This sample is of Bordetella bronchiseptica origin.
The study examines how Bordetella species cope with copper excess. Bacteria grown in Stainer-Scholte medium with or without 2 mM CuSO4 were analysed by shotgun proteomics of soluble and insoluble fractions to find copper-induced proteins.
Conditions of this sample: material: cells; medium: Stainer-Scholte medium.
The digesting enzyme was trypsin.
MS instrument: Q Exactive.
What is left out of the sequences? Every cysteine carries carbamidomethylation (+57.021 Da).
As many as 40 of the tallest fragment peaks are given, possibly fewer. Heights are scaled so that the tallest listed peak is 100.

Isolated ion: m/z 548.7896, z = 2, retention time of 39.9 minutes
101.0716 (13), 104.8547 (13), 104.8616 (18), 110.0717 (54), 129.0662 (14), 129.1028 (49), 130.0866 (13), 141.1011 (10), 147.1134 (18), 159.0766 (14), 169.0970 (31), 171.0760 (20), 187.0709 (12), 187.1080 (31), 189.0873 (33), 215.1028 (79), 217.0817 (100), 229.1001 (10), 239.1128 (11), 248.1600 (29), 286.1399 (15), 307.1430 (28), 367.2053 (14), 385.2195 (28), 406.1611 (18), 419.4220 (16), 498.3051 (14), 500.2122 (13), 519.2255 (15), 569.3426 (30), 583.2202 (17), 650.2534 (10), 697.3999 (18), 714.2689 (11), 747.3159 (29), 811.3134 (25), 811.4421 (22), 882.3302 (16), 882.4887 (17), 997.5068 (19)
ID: VDANQALHTK, 0.99
PTMs: none
Chemical formula: C46H77N15O16
Calculated mass: 1095.5673 Da
Explained intensity: 51%
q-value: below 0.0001
Protein's organism: Bordetella bronchiseptica
Measured neutral mass: 1095.565 Da
Residues whose order the peaks leave open: none
Marked peaks: b2+ at 215.1028 | Imm-H at 110.0717 | y1-H2O+ at 129.1028 | a2+ at 187.1080 | y5+ at 569.3426 | y2+ at 248.1600 | y3+ at 385.2195 | y7+ at 811.4421 | y9+ at 997.5068 | y6+ at 697.3999 | y1+ at 147.1134 | b3+ at 286.1399 | y3-H2O+ at 367.2053 | y4+ at 498.3051 | DA-CO internal at 159.0766 | y1-NH3+ at 130.0866 | Imm-Q at 101.0716 | DA internal at 187.0709 | HT internal at 239.1128